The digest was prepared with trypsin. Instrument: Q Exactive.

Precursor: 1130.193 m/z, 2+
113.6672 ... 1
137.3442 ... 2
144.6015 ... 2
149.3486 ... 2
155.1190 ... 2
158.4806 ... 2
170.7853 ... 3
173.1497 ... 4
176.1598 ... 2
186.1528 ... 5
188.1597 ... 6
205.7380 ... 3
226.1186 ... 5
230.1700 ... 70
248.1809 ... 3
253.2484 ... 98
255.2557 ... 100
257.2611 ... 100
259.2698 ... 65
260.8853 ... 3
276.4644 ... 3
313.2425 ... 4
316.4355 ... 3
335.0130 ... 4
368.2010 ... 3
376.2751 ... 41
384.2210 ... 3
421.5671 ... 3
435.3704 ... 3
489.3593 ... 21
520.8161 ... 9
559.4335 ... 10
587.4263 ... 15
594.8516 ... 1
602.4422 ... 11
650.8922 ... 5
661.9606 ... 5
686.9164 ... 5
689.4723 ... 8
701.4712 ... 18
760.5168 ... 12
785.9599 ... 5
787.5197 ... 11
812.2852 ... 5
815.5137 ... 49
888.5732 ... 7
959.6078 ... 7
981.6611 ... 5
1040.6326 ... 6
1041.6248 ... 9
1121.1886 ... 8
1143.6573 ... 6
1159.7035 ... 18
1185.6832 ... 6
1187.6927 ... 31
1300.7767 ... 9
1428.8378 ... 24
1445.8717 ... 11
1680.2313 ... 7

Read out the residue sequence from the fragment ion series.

A neutral mass of 2258.371 Da follows from the precursor at m/z 1130.193 with charge 2+.

With water plus a proton (19.018) as the starting point, the y ladder from the C-terminus reads:
y1 376.2751: +357.2573 = K(+229.16)
y2 489.3593: +113.0842 = L/I
y3 602.4422: +113.0829 = L/I
y4 689.4723: +87.0301 = S
y5 760.5168: +71.0445 = A
y 888.5732: +128.0564 = a gap that may be Q, or A + G (this step gives no order)
y 959.6078: +71.0346 = A
The gap from the last y ion to the whole peptide (MH+) is 1299.77, which corresponds to an unread stretch

b series, read from the N-terminus, beginning at a proton (1.007):
b1 587.4263: +586.4190 = K(+229.16) with the terminal +229.16
b2 701.4712: +114.0449 = N
b3 815.5137: +114.0425 = N
b5 1040.6326: +225.1189 = a gap that may be P + Q (this step gives no order)
b6 1187.6927: +147.0601 = F
b7 1300.7767: +113.0840 = L/I
b 1428.8378: +128.0611 = a gap that may be Q, or A + G (this step gives no order)

Joining the ladders at b 1428.8378 and y 888.5732: 57.03 = G
Joining the ladders at b 1428.8378 and y 760.5168: 71.03 = A

Result: [+229.1629]-K[+229.1629]NN<gap 225.1189>FLAGAASLLK[+229.1629], incomplete where a mass is shown. L stands for leucine or isoleucine, which have the same mass.

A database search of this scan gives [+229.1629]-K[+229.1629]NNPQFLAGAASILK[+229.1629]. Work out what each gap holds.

- PQ: calculated 225.111, observed 225.1189
Total: 2258.372 Da calculated, 2258.371 Da from the precursor.

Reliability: very strong
Peak identities: tag ion (230.1700); y1+ (376.2751); y2+ (489.3593); a1+ (559.4335); b1+ (587.4263); y3+ (602.4422); b7++ (650.8922); y4+ (689.4723); b2+ (701.4712); y5+ (760.5168); b11++ (785.9599); a3+ (787.5197); b3+ (815.5137); y7+ (888.5732); y8+ (959.6078); b5+ (1040.6326); p-H2O++ (1121.1886); a6+ (1159.7035); b6+ (1187.6927); b7+ (1300.7767); b9+ (1428.8378)